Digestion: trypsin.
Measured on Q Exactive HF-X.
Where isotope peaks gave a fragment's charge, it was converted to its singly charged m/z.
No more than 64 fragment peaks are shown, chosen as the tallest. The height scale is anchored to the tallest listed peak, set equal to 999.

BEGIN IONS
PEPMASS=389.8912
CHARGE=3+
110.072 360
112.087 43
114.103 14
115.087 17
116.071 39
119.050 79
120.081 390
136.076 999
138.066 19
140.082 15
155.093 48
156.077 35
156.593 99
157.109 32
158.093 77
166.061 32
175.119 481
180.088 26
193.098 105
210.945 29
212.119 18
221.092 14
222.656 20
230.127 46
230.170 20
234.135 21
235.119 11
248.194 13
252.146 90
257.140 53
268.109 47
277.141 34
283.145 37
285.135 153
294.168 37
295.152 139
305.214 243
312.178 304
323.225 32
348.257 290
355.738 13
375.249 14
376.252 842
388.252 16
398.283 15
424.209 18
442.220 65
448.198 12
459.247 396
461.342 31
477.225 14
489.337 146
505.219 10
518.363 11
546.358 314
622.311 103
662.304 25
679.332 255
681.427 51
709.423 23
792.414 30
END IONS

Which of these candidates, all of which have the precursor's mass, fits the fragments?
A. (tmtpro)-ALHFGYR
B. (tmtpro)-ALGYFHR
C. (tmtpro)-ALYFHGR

The answer is B. b and y ions matched: 5 for A, 12 for B and 5 for C.

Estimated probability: 99%
Fragment annotation:
175.119  y1
312.178  y2
156.593  y2++
459.247  y3
230.127  y3++
622.311  y4
679.332  y5
792.414  y6
376.252  b1
489.337  b2
546.358  b3
709.423  b4
157.109  y1-H2O
158.093  y1-NH3
294.168  y2-H2O
295.152  y2-NH3
442.220  y3-NH3
662.304  y5-NH3
348.257  a1
461.342  a2
518.363  a3
681.427  a4
193.098  int GY-CO
221.092  int GY
257.140  int FH-CO
285.135  int FH
448.198  int YFH
505.219  int GYFH
110.072  immonium H
112.087  immonium R-NH3
120.081  immonium F
136.076  immonium Y
305.214  cleaved tag